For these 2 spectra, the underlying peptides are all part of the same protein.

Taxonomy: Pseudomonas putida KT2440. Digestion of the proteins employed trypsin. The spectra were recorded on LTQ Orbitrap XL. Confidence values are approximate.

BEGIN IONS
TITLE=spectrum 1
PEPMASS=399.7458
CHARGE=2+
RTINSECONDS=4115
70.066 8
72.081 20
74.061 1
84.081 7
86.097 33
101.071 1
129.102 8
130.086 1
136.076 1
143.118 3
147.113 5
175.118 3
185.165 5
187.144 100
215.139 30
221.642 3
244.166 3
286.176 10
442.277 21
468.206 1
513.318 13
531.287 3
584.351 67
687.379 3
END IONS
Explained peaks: 175.118 y1; 442.277 y4; 221.642 y4^2; 513.318 y5; 584.351 y6; 215.139 b2; 286.176 b3; 74.061 a1; 187.144 a2; 70.066 immonium P; 86.097 immonium L/I
Best hit: TLAAPIGR - very high, 98%

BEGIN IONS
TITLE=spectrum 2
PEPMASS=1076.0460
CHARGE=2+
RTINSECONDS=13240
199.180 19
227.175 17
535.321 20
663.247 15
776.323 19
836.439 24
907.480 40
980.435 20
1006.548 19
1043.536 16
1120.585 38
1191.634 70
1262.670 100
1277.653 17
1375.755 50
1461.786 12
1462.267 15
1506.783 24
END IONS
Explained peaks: 535.321 y4; 836.439 y7; 907.480 y8; 1006.548 y9; 1120.585 y10; 1191.634 y11; 1262.670 y12; 1375.755 y13; 1506.783 y14; 227.175 b2; 776.323 b6; 199.180 a2
Best hit: LIEEC(+57.02)MLAANVATAEFLQK - very high, 99%

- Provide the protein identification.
  Ribonuclease R (rnr, Q88DE6).

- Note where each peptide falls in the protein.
  LIEECMLAANVATAEFLQK (472-490), TLAAPIGR (749-756).

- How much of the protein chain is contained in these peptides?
  A total of 27 of 857 residues (3%).